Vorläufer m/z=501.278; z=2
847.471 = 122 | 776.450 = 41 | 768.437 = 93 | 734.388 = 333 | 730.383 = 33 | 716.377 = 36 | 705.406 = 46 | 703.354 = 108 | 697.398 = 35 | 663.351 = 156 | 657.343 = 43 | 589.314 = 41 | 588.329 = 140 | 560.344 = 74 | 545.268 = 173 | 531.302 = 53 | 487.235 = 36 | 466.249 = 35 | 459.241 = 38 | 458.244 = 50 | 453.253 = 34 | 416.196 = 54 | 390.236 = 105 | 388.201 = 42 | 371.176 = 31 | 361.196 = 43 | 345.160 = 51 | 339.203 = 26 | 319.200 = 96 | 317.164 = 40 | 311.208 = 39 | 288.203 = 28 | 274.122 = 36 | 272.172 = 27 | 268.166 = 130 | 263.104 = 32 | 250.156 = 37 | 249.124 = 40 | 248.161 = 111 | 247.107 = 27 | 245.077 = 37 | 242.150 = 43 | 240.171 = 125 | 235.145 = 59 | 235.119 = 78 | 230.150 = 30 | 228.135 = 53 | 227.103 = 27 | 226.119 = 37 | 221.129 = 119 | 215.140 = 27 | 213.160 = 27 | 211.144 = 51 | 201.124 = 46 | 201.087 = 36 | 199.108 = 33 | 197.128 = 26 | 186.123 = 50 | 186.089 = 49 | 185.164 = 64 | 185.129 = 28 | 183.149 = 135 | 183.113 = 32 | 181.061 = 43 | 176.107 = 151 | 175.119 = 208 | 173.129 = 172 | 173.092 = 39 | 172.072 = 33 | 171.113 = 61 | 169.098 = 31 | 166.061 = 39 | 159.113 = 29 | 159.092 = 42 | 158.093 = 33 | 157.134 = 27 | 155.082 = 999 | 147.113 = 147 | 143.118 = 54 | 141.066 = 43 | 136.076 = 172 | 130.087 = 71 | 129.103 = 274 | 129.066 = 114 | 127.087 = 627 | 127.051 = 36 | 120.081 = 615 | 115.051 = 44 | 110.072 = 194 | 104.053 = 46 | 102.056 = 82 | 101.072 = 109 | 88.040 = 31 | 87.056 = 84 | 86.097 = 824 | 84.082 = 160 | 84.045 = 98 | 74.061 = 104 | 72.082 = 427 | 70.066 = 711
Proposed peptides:
1) GPIACGIAATK (prob. 99%)
Calculated mass: 1000.5376 Da; Cleavages seen: 8 of 10; Precursor neutral mass: 1000.541 Da
What each peak is: 70.066 P immonium; 74.061 T immonium; 84.082 K-17 immonium; 86.097 L/I immonium; 127.087 a2; 129.103 y1-18; 130.087 y1-17; 143.118 internal GI-28; 147.113 y1; 155.082 b2; 157.134 internal IA-28; 171.113 internal GI; 173.092 internal AT; 183.149 internal PI-28; 185.129 internal IA; 211.144 internal PI; 230.150 y2-18; 240.171 a3; 242.150 internal GIA; 248.161 y2; 250.156 b3-18; 268.166 b3; 274.122 internal CGI; 311.208 a4; 319.200 y3; 339.203 b4; 345.160 internal IACG; 390.236 y4; 560.344 y6; 663.351 y7; 716.377 y8-18; 734.388 y8; 847.471 y9

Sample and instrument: Protease: trypsin. Which fragmentation method? HCD.